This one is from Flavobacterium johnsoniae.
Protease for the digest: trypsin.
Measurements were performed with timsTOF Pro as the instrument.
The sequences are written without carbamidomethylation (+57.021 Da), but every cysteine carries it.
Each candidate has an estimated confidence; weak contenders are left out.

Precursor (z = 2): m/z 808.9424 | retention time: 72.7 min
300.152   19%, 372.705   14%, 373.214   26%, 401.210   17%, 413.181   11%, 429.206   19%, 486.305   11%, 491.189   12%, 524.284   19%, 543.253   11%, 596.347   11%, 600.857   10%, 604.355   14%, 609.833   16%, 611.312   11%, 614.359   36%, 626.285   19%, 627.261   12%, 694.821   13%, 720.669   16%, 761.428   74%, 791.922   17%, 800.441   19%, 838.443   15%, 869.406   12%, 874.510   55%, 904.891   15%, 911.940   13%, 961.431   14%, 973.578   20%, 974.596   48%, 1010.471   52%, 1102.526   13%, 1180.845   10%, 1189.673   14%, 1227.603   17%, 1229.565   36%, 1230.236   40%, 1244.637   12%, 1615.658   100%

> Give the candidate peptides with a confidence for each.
{"SNNLNTVIFQIRPT": "99%"}

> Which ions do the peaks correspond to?
y3: 373.214
a4: 401.210
b4: 429.206
y4: 486.305
b5: 543.253
y5-H2O: 596.347
y5: 614.359
b6-H2O: 626.285
b6-NH3: 627.261
y6: 761.428
b8-H2O: 838.443
y7: 874.510
y8: 973.578

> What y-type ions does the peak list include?
y3, y4, y5, y6, y7 and y8.